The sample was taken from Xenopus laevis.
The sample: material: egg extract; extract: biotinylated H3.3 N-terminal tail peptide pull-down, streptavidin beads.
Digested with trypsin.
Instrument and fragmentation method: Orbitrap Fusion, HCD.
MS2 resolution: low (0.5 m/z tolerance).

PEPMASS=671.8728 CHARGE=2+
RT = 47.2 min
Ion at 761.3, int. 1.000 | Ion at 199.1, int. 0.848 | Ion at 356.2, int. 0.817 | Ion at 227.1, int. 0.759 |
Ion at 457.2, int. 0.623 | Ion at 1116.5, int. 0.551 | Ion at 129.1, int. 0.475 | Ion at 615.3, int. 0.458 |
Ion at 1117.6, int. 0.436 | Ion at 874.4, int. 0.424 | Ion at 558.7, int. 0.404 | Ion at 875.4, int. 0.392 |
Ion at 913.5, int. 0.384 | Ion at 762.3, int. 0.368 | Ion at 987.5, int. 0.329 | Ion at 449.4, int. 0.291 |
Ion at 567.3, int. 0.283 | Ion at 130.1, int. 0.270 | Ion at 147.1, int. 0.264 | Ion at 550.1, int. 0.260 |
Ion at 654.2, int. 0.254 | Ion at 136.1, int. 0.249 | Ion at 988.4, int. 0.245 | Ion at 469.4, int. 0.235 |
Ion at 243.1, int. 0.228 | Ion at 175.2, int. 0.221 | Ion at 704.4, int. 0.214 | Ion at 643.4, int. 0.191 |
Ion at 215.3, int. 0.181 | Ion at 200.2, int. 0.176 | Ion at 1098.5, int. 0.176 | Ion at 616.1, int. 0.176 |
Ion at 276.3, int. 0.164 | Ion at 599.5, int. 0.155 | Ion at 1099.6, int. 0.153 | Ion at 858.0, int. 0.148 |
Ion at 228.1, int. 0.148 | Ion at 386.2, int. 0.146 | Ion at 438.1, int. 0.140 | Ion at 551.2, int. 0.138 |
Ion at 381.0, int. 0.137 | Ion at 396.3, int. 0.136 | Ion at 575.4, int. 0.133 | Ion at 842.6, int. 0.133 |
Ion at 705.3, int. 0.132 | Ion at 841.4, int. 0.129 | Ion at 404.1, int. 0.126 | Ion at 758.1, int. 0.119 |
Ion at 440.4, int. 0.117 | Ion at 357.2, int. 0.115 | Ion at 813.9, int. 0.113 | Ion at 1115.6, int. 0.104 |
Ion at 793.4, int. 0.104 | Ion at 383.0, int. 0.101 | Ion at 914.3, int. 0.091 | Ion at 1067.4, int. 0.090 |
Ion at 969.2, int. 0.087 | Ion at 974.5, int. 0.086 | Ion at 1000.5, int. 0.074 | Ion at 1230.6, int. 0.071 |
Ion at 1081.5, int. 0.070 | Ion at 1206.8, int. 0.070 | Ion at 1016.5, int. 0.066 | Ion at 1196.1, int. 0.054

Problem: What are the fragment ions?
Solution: 129.1 -> y1-H2O | 136.1 -> immonium Y | 147.1 -> y1 | 199.1 -> a2 | 227.1 -> b2 | 356.2 -> b3 | 357.2 -> b3 iso1 | 381.0 -> y6^2 | 386.2 -> y3-H2O | 404.1 -> y3 | 469.4 -> b4 | 558.7 -> y9^2 | 567.3 -> y4 | 615.3 -> y10^2 | 704.4 -> y5 | 761.3 -> y6 | 762.3 -> y6 iso1 | 874.4 -> y7 | 987.5 -> y8 | 988.4 -> y8 iso1 | 1067.4 -> b9 | 1098.5 -> y9-H2O | 1099.6 -> y9-H2O iso1 | 1116.5 -> y9 | 1117.6 -> y9 iso1

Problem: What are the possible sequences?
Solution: LLELLGHYQEK
Match confidence: 0.99

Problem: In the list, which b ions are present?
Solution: b2, b3, b4 and b9.